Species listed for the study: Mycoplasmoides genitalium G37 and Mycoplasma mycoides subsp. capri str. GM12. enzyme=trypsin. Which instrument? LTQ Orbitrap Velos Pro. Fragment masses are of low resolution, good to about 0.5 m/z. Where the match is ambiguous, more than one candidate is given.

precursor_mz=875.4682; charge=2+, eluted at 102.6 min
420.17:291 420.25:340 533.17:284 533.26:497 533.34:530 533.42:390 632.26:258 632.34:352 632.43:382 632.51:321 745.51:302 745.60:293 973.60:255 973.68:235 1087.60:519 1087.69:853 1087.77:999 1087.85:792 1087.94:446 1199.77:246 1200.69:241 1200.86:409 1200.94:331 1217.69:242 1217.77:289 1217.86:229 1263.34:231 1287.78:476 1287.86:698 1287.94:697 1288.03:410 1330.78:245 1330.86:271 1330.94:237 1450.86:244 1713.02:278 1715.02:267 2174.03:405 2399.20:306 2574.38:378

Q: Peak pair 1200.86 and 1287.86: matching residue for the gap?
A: Difference 87.00, in line with serine (S) (residue mass 87.03).

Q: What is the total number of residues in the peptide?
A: Residues: 16.

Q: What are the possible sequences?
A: ADIYSINDLLVLGSEK
Probability: 99%
Also possible: nothing close

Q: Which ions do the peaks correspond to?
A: 420.25 [y4]; 533.34 [y5]; 632.43 [y6]; 745.51 [y7]; 973.60 [y9]; 1087.77 [y10]; 1199.77 [b11-H2O]; 1200.86 [y11]; 1217.77 [b11]; 1287.86 [y12]; 1330.86 [b12]; 1450.86 [y13]

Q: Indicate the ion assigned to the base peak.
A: m/z 1087.77, ion y10, the last 10 residues (NDLLVLGSEK), charge 1+.

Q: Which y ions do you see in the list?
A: y4, y5, y6, y7, y9, y10, y11, y12 and y13.

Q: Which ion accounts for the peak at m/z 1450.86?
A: What appears at m/z 1450.86 is y13, namely the last 13 residues (YSINDLLVLGSEK), charge 1+.